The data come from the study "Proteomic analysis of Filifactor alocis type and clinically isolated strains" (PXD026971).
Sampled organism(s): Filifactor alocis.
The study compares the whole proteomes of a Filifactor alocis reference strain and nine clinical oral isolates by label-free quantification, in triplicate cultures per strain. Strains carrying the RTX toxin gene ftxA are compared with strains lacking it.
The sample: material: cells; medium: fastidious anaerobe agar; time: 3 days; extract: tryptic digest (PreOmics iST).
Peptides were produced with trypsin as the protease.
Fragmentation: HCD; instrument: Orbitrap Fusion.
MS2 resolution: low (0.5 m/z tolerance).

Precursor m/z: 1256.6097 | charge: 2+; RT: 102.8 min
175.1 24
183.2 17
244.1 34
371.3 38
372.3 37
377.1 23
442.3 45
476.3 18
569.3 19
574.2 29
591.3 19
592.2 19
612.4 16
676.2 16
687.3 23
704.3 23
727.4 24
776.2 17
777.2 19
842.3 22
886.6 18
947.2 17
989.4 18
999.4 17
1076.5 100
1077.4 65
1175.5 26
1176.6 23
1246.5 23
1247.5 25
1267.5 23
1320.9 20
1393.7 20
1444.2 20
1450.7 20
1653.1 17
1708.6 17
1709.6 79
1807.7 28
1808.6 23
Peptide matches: {"FNDVDLVGSN(deam)GFAVSFDDAVAPVR": "likely, 70%", "FNDVDLVGSNGFAVSFDDAVAPVR via the M+1 peak": "unlikely, 25%"}
Taxon: Filifactor alocis
Labelled peaks, assuming the first: 175.1: y1 | 371.3: y3 | 442.3: y4 | 612.4: y6 | 727.4: y7 | 989.4: y9 | 1076.5: y10 | 1175.5: y11 | 1246.5: y12 | 1393.7: y13 | 1450.7: y14 | 1709.6: y17 | 377.1: b3 | 476.3: b4 | 591.3: b5 | 704.3: b6 | 244.1: b2-H2O | 574.2: b5-NH3 | 687.3: b6-NH3 | 676.2: a6 | 842.3: y8 or b8-H2O | 1247.5: precursor-H2O^2 | 1077.4: y10 13C | 1176.6: y11 13C